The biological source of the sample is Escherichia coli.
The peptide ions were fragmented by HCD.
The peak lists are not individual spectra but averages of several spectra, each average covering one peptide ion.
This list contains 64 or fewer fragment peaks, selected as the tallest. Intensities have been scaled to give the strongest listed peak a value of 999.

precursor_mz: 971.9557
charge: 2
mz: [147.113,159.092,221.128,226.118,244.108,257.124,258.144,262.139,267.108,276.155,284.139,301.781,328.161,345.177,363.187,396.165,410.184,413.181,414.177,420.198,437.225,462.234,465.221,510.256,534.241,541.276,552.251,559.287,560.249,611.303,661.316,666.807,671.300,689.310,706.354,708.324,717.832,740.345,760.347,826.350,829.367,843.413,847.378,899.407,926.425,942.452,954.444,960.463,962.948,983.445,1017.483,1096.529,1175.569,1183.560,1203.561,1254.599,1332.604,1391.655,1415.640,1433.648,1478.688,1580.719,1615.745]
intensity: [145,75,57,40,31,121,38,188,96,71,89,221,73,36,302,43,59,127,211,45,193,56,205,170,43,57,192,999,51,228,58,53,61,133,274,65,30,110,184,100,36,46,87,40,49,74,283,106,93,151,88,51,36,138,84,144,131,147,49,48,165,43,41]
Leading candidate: AGQAHSHASLGWETFTDK
Probability correct: 99%
Molecular formula: C85H123N25O28
Calculated monoisotopic mass: 1941.8969 Da
Backbone bonds with an ion: 15 of 17
Protein: Uracil-DNA glycosylase (ung, P12295)
Protein positions: 130-147
Organism: Escherichia coli
Order taken from the database: A1-Q3
Fragment annotation: {"147.113": "y1", "159.092": "W immonium", "244.108": "internal-GW", "257.124": "b3", "258.144": "internal-SLG", "262.139": "y2", "328.161": "b4", "345.177": "y3-H2O", "363.187": "y3", "437.225": "a5", "465.221": "b5", "510.256": "y4", "534.241": "b6-H2O", "552.251": "b6", "611.303": "y5", "661.316": "a7", "666.807": "b13(2+)", "671.300": "b7-H2O", "689.310": "b7", "708.324": "b14-H2O(2+)", "740.345": "y6", "760.347": "b8", "829.367": "b9-H2O", "847.378": "b9", "899.407": "y16-NH3(2+)", "926.425": "y7", "942.452": "b10-H2O", "960.463": "b10", "962.948": "parent-H2O(2+)", "983.445": "y8", "1017.483": "b11", "1096.529": "y9", "1175.569": "a12", "1183.560": "y10", "1203.561": "b12", "1254.599": "y11", "1332.604": "b13", "1391.655": "y12", "1415.640": "b14-H2O", "1433.648": "b14", "1478.688": "y13", "1580.719": "b15", "1615.745": "y14"}